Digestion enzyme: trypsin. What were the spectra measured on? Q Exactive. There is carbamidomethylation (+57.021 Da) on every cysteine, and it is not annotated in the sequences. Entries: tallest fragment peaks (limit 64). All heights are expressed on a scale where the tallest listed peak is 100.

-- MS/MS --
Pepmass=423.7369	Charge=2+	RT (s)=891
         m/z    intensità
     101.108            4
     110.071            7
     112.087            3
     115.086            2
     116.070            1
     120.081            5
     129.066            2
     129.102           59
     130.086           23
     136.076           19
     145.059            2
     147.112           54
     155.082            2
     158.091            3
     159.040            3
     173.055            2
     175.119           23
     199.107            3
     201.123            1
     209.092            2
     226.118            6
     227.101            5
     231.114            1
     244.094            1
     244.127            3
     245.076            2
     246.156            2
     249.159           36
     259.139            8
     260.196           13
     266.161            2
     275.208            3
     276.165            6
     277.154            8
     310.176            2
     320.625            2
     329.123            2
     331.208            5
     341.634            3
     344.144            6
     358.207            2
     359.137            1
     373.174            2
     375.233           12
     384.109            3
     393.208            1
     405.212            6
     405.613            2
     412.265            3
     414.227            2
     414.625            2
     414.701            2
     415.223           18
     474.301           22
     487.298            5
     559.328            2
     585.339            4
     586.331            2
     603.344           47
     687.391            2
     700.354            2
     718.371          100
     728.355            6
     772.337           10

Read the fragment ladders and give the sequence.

Precursor record: m/z 423.7369 | charge 2+ | neutral mass 845.459 Da.

y series (read from the C-terminus; start 19.018, water plus a proton):
y1 175.119: +156.101 = R
y2 276.165: +101.046 = T
y3 375.233: +99.068 = V
y4 474.301: +99.068 = V
y5 603.344: +129.043 = E
y6 718.371: +115.027 = D
Final y -> MH+: 128.10 = K

From the N-terminus, the b series, with one proton (1.007) as its origin:
b2 244.127: +243.120 = maybe D + K, or G + W, or R + S; order not shown
b3 373.174: +129.047 = E

Peptide: KDEVVTR | calculated mass: 845.461 Da.

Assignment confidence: firm, 99%
Fragment assignments:
mz,ion
101.11,a1
112.09,immonium R-17
158.09,y1-17
175.12,y1
201.12,internal-VT
226.12,b2-18
227.10,b2-17
244.13,b2
245.08,internal-DE
259.14,y2-17
276.17,y2
277.15,b5-18(2+)
344.14,internal-DEV
358.21,y3-17
373.17,b3
375.23,y3
415.22,precursor-17(2+)
474.30,y4
585.34,y5-18
603.34,y5
700.35,y6-18
718.37,y6